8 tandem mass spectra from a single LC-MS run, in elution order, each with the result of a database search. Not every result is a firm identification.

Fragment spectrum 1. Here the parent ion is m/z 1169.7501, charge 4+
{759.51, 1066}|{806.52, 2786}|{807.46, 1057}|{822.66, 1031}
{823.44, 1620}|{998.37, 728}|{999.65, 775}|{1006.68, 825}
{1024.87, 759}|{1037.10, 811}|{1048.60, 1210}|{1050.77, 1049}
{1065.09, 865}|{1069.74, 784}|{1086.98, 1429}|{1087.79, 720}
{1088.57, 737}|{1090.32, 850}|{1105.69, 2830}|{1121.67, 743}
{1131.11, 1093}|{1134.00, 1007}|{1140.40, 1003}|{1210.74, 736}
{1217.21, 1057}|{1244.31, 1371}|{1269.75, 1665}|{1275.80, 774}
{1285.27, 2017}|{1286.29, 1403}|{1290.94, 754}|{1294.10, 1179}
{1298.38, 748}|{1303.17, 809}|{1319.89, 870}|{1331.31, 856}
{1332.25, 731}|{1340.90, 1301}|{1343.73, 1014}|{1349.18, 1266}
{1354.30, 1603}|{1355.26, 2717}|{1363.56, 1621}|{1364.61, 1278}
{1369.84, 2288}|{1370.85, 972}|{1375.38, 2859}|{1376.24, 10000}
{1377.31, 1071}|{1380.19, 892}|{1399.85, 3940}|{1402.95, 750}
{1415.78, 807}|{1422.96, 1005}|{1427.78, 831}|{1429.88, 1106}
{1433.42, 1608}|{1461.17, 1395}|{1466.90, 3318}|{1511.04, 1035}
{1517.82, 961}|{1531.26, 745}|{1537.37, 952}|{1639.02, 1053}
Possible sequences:
1. MFTTAPDQVDKEDEDFQESNKM(ox)HSMNGFMYGNQPGLTMC(cam)K as its M+1 isotope (prob. 30%)
2. something else (prob. 70%)
Assignments:
y7	806.52
y7 13C	807.46
b17++	999.65
y18++	1037.10
y9	1048.60
y10	1105.69
b33+++	1290.94
b12	1363.56
b12 13C	1364.61
y12	1399.85
b28++	1639.02

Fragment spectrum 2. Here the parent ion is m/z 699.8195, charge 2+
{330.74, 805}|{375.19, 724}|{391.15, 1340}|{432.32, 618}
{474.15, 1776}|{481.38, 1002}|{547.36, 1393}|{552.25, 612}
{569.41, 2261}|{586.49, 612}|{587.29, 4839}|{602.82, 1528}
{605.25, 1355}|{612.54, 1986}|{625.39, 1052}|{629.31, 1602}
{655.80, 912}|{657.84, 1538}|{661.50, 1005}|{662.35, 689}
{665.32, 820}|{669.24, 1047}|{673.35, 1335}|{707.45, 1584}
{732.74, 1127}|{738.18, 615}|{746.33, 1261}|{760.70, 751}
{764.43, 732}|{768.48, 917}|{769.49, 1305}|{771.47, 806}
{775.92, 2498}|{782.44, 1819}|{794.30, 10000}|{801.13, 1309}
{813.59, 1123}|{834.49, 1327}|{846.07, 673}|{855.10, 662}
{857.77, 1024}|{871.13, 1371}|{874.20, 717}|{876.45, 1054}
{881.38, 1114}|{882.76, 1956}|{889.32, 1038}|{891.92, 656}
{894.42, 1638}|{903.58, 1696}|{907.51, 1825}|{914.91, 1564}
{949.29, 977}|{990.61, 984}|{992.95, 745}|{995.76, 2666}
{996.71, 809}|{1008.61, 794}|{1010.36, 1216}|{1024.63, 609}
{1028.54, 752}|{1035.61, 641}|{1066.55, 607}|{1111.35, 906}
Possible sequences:
1. (fo)-NTFTLSC(cam)DGSLR (prob. 85%)
2. something else (prob. 15%)
Calculated mass: 1397.6245 Da
Bond coverage: 8 of 11
Assignments:
y3	375.19
b3	391.15
y4	432.32
b4-H2O	474.15
y5	547.36
b5-H2O	587.29
b5	605.25
y6	707.45
y7	794.30
b7-H2O	834.49
y8	907.51
y9	1008.61
b9	1024.63
b10	1111.35

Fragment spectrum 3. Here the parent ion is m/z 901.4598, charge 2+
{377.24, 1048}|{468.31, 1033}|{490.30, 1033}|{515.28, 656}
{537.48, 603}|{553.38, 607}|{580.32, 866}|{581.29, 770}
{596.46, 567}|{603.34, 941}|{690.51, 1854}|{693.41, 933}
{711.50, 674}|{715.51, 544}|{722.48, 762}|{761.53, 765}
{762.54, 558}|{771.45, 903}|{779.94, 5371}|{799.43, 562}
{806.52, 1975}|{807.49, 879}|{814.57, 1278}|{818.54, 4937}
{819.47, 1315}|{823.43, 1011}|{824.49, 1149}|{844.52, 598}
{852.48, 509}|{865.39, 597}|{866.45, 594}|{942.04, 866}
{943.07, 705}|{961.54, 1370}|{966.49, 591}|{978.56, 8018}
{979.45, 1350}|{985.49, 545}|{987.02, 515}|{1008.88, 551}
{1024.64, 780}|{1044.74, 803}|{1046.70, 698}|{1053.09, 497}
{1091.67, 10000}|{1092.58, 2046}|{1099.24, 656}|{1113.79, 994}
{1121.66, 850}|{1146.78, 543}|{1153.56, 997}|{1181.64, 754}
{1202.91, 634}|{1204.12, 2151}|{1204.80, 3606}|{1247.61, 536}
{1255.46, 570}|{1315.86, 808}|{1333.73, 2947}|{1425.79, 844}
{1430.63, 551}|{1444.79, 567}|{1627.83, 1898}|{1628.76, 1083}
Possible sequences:
1. (fo)-KSPQELLC(cam)GASLISDR (prob. 90%)
Calculated mass: 1800.9040 Da
Bond coverage: 13 of 15
Assignments:
y3	377.24
y4	490.30
y10-H2O++	537.48
b5-H2O	580.32
y5	603.34
y6	690.51
b6-H2O	693.41
b6	711.50
y13-H2O++	722.48
y7	761.53
y14++	779.94
b7-H2O	806.52
b15++ or y15-H2O++	814.57
y8	818.54
y8 13C	819.47
y15++	823.43
b7	824.49
y9-NH3	961.54
b8-H2O	966.49
y9	978.56
y9 13C	979.45
b9-NH3	1024.64
y10	1091.67
y10 13C	1092.58
b11-H2O	1181.64
y11	1204.80
y12	1333.73
b13	1425.79
y13-NH3	1444.79
b15	1627.83
b15 13C	1628.76

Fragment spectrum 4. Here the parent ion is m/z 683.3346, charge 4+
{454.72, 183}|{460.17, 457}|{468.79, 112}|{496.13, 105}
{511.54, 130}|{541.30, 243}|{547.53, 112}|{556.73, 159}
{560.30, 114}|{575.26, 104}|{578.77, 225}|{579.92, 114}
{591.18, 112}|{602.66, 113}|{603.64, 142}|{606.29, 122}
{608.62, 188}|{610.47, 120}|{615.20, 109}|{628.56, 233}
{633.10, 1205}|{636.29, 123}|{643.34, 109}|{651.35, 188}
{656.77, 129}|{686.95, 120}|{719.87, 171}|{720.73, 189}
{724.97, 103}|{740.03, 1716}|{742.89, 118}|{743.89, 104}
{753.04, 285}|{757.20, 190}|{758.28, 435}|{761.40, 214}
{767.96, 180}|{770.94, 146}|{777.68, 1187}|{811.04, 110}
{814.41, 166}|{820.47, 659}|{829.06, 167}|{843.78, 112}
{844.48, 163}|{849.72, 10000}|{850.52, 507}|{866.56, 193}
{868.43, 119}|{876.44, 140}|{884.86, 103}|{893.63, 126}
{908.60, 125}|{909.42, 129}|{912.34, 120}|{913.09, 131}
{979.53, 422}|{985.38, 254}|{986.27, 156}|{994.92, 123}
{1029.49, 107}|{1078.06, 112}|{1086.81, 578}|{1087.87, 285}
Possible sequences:
1. ALSEIGC(cam)HMNIFQHLAFSDVDVAR (prob. 99%)
Calculated mass: 2729.3054 Da
Bond coverage: 8 of 23
Assignments:
y4	460.17
y5-H2O	541.30
y19+++	740.03
y13++	753.04
y7	761.40
y20+++	777.68
y22+++	849.72
y9	979.53
b17++	985.38
b19++	1086.81

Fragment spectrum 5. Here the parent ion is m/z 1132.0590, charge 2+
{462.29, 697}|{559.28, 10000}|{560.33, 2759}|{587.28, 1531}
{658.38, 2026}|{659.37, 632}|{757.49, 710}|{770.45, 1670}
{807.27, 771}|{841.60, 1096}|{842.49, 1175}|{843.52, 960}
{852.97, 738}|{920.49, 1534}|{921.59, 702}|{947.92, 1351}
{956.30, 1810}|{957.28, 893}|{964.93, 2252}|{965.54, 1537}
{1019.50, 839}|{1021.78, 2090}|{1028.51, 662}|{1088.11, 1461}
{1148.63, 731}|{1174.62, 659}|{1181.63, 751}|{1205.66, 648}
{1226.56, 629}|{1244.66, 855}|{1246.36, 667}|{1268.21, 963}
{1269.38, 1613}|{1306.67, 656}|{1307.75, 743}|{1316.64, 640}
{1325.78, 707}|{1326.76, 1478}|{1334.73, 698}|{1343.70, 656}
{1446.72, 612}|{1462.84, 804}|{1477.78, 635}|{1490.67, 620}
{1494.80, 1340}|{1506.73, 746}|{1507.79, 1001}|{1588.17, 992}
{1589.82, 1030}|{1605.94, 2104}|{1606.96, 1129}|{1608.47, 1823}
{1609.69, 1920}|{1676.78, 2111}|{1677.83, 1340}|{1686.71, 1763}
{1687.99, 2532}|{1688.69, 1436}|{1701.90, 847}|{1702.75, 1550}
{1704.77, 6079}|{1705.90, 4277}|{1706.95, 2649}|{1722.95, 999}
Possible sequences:
1. (fo)-KLGQSLDC(cam)NAEVYVVPWEK (prob. 40%)
2. K(fo)LGQSLDC(cam)NAEVYVVPWEK (prob. 25%)
3. KLGQS(fo)LDC(cam)NAEVYVVPWEK (prob. 15%)
4. something else (prob. 20%)
Assignments under the best match:
y3	462.29
y4	559.28
y4 13C	560.33
y5	658.38
y5 13C	659.37
y6	757.49
b7	770.45
y7	920.49
y7 13C	921.59
y8	1019.50
y9	1148.63
b11-H2O	1226.56
b11	1244.66
y11-NH3	1316.64
b12	1343.70
b13	1506.73
b15	1704.77
b15 13C	1705.90

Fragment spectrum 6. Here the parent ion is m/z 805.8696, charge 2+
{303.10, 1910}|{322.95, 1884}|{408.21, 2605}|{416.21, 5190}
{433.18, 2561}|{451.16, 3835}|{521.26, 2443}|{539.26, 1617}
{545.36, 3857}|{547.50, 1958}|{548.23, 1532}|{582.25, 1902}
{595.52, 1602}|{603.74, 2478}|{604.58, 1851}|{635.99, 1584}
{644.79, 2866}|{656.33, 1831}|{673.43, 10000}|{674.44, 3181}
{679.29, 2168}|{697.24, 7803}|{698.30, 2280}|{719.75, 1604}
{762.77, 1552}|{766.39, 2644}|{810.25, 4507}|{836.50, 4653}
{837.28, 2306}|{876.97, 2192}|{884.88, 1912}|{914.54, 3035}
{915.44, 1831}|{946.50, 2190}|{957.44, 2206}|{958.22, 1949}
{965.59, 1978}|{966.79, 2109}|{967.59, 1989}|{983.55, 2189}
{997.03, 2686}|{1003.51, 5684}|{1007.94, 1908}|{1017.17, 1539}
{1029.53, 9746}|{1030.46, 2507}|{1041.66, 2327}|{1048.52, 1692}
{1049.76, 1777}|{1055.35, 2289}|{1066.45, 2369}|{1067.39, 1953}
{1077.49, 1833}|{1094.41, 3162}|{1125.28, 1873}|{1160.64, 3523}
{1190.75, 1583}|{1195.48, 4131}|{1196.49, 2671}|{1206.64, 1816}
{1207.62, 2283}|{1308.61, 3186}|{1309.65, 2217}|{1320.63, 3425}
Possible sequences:
1. (fo)-MYQMDIQQELQR (prob. 90%)
Calculated mass: 1609.7229 Da
Bond coverage: 9 of 11
Assignments:
y2	303.10
y3	416.21
b3-H2O	433.18
b3	451.16
y4	545.36
b4	582.25
y10++	644.79
y5-NH3	656.33
y5	673.43
y5 13C	674.44
b5-H2O	679.29
b5	697.24
b5 13C	698.30
b6	810.25
y7	914.54
y7 13C	915.44
y8	1029.53
y8 13C	1030.46
b8-H2O	1048.52
b8	1066.45
b8 13C	1067.39
y9	1160.64
b9	1195.48
b9 13C	1196.49
b10	1308.61
b10 13C	1309.65

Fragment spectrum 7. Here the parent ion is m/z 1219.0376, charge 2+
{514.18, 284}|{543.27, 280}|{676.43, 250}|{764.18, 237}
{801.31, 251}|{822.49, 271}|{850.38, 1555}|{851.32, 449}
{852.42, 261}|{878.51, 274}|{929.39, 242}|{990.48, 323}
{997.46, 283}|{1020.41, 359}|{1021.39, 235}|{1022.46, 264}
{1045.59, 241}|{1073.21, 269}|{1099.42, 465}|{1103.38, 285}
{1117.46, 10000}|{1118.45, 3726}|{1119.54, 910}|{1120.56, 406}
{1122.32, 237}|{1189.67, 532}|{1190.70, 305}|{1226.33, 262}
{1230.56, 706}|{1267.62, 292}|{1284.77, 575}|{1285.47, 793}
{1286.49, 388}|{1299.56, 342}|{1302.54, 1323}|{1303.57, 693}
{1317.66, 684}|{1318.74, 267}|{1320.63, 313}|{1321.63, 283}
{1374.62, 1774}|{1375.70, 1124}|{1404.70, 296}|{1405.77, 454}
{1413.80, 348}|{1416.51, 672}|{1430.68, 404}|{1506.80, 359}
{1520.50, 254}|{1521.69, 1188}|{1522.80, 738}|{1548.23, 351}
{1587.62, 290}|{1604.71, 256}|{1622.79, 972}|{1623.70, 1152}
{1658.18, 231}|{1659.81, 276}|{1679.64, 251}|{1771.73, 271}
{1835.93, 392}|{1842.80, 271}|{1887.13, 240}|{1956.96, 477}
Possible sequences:
1. MYSVNGYTFGSLPGLSMC(cam)AED(-h2o)R (prob. 20%)
2. MYSVNGYTFGSLPGLS(-h2o)MC(cam)AEDR (prob. 10%)
3. MYSVNGYTFGSLPGLSMC(cam)AE(-h2o)DR (prob. 5%)
4. something else (prob. 65%)
Assignments under the best match:
y7	850.38
y7 13C	851.32
y9	1020.41
y9 13C	1021.39
b9-H2O	1045.59
y10-H2O	1099.42
y10	1117.46
y10 13C	1118.45
b10	1120.56
b11-H2O	1189.67
b11-H2O 13C	1190.70
y11	1230.56
y12-H2O	1299.56
b12-H2O	1302.54
y12	1317.66
y12 13C	1318.74
b12	1320.63
b12 13C	1321.63
y13	1374.62
y13 13C	1375.70
y14	1521.69
y14 13C	1522.80
y15-H2O	1604.71
y15	1622.79
y15 13C	1623.70
y17	1842.80
y18	1956.96

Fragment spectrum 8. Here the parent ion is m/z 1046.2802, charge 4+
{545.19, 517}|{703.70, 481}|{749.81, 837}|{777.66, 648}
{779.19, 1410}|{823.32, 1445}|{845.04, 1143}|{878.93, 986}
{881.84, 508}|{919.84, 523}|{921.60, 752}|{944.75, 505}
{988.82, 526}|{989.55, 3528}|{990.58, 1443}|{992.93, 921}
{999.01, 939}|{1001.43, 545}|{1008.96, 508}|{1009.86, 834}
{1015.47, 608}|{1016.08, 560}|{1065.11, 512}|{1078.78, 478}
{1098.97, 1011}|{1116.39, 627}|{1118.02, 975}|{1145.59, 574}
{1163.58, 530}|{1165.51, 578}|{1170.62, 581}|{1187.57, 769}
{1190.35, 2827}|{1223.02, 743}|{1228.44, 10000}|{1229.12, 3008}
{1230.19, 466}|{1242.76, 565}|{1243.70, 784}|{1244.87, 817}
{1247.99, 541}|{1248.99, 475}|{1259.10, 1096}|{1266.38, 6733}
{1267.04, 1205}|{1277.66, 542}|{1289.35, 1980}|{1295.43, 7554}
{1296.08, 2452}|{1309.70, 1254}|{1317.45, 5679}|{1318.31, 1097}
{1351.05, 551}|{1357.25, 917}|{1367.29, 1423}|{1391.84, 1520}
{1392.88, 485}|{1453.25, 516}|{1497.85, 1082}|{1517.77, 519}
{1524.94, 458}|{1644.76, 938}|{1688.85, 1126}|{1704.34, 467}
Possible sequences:
1. LGQSLDC(cam)NAEVYVVPWEKKIYPTVNC(cam)QPLGMISLMK as its M+1 isotope (prob. 80%)
2. something else (prob. 20%)
Assignments:
y7	779.19
y15++	845.04
y24+++	944.75
y9	989.55
y9 13C	990.58
y25+++	999.01
y28+++	1098.97
b20++	1165.51
b11-NH3	1170.62
b11	1187.57
y30+++	1190.35
y31+++	1228.44
y32+++	1266.38
y11	1277.66
b22++ or y33+++	1295.43
y22++	1317.45
y12	1391.84
y12 13C	1392.88
y25++	1497.85
y15	1688.85
y29++	1704.34

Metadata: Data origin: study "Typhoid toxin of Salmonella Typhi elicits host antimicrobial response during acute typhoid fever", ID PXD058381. Sample source (organism): Homo sapiens. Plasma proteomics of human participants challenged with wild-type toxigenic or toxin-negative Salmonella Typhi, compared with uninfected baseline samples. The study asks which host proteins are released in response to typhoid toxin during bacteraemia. Sample conditions: material: blood plasma, immunodepleted of 14 abundant proteins. Proteolysis was carried out with trypsin. The measurements used LTQ Orbitrap Elite as the mass spectrometer and CID for fragmentation. Fragment tolerance: 0.5 m/z.